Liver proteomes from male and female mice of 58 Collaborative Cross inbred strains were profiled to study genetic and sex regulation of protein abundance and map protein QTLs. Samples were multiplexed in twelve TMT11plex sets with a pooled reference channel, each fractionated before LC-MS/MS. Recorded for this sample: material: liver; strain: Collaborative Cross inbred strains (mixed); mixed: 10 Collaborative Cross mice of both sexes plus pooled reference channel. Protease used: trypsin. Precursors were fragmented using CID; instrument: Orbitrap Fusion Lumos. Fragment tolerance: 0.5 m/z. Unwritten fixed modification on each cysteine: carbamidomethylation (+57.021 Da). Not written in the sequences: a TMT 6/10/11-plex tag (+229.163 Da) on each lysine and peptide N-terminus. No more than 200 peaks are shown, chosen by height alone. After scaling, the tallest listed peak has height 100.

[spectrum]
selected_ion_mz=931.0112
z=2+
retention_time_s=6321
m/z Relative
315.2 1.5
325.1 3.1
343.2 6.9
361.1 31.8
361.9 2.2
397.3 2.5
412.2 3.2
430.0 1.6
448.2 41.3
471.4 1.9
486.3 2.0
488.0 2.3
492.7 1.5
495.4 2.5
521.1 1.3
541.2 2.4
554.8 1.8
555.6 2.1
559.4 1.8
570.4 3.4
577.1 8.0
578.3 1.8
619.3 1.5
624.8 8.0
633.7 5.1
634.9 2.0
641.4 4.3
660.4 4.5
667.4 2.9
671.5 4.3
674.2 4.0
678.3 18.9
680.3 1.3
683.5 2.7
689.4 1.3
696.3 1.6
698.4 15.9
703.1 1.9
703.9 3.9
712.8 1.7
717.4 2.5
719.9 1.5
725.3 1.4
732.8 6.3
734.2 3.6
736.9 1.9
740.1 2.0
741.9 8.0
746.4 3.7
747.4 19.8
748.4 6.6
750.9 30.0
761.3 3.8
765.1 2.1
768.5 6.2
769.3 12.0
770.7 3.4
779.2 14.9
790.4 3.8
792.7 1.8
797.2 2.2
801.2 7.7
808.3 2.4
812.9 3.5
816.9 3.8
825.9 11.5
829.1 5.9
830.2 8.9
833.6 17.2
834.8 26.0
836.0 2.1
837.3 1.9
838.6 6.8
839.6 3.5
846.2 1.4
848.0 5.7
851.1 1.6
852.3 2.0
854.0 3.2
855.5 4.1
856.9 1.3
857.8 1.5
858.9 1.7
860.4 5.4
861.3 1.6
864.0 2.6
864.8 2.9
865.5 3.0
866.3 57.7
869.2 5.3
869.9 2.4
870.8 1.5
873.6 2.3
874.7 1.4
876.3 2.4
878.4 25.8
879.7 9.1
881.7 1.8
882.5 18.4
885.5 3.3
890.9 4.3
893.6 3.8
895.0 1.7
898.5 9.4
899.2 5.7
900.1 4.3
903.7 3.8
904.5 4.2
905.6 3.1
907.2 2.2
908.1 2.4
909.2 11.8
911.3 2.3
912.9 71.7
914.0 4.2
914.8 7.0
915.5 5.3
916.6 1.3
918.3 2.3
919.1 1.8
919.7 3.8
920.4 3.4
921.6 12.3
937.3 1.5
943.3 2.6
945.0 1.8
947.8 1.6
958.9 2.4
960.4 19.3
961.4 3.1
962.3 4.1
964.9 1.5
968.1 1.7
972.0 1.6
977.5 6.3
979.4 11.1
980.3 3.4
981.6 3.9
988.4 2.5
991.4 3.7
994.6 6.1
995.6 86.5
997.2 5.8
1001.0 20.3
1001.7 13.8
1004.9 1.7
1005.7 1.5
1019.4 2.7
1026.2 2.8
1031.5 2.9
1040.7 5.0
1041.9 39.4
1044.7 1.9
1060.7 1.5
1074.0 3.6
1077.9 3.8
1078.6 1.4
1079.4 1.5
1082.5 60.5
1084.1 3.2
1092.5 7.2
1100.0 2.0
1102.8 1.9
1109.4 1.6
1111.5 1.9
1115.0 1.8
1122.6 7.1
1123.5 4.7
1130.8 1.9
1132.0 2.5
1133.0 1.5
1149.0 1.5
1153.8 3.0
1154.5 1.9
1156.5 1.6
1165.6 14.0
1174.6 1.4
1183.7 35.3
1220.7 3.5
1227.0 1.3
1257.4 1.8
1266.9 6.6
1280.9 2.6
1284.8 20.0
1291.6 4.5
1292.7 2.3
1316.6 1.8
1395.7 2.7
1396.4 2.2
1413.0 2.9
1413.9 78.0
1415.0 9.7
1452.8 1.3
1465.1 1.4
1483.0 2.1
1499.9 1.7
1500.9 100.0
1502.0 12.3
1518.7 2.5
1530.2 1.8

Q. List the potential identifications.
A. IQVAQLLSTTESPASS
Certainty: very strong

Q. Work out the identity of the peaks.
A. 361.1 -> y4, 361.9 -> y4 13C, 448.2 -> y5, 570.4 -> b3, 577.1 -> y6, 641.4 -> b4, 678.3 -> y7, 761.3 -> y8-H2O, 769.3 -> b5, 779.2 -> y8, 865.5 -> b6-NH3, 866.3 -> y9, 882.5 -> b6, 977.5 -> b7-H2O, 979.4 -> y10, 980.3 -> y10 13C, 995.6 -> b7, 1082.5 -> b8, 1092.5 -> y11, 1165.6 -> b9-H2O, 1183.7 -> b9, 1220.7 -> y12, 1284.8 -> b10, 1291.6 -> y13, 1292.7 -> y13 13C, 1395.7 -> b11-H2O, 1413.9 -> b11, 1415.0 -> b11 13C, 1500.9 -> b12, 1502.0 -> b12 13C, 1518.7 -> y15

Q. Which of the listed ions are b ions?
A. b3, b4, b5, b6, b7, b8, b9, b10, b11 and b12.

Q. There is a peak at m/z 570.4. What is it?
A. Peak m/z 570.4 -> b3: the first 3 residues (IQV), charge 1+.

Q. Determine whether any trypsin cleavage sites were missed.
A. No site was missed.

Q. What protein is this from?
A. Acetyl-CoA carboxylase 2 (Acacb, E9Q4Z2), residues 2433 to 2448.